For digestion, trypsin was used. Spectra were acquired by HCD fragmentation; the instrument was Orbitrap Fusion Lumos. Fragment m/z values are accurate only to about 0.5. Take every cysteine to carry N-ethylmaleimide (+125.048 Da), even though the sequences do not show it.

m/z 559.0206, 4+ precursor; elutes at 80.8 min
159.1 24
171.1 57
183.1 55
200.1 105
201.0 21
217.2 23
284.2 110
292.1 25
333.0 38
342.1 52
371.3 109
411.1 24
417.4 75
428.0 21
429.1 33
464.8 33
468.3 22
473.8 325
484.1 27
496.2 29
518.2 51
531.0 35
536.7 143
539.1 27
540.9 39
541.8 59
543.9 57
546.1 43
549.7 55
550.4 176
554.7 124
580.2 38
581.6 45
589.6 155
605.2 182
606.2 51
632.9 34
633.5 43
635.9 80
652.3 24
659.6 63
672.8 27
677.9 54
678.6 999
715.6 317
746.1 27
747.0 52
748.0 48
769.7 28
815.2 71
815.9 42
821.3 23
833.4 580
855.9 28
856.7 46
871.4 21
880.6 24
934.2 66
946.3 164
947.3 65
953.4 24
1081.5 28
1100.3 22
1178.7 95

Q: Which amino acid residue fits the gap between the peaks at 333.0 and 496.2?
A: The separation is 163.2, consistent with tyrosine (Y) at residue mass 163.1.

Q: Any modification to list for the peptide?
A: None.

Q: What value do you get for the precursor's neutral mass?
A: 2232.053 Da; that is (m/z − 1.00728) times 4.

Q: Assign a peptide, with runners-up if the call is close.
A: AQGAYIHNLSPFWDHYWK
Confidence: 0.99
Other contenders: n/a

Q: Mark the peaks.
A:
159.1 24 immonium W
171.1 57 none
183.1 55 b2-NH3+
200.1 105 b2+
201.0 21 none
217.2 23 none
284.2 110 none
292.1 25 none
333.0 38 y2+
342.1 52 none
371.3 109 b7++
411.1 24 none
417.4 75 none
428.0 21 none
429.1 33 none
464.8 33 none
468.3 22 none
473.8 325 none
484.1 27 none
496.2 29 y3+
518.2 51 none
531.0 35 none
536.7 143 none
539.1 27 none
540.9 39 none
541.8 59 none
543.9 57 none
546.1 43 none
549.7 55 none
550.4 176 none
554.7 124 precursor-H2O++++
580.2 38 none
581.6 45 none
589.6 155 y8++
605.2 182 none
606.2 51 none
632.9 34 none
633.5 43 none
635.9 80 y14+++
652.3 24 none
659.6 63 none
672.8 27 none
677.9 54 none
678.6 999 y16+++
715.6 317 y17-H2O+++
746.1 27 none
747.0 52 y11++
748.0 48 none
769.7 28 none
815.2 71 none
815.9 42 none
821.3 23 none
833.4 580 none
855.9 28 none
856.7 46 none
871.4 21 none
880.6 24 none
934.2 66 none
946.3 164 none
947.3 65 none
953.4 24 y14++
1081.5 28 none
1100.3 22 none
1178.7 95 y8+

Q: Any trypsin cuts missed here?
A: None were missed.

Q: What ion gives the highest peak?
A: You are looking at y16+++ at m/z 678.6, which corresponds to the last 16 residues (GAYIHNLSPFWDHYWK), charge 3+.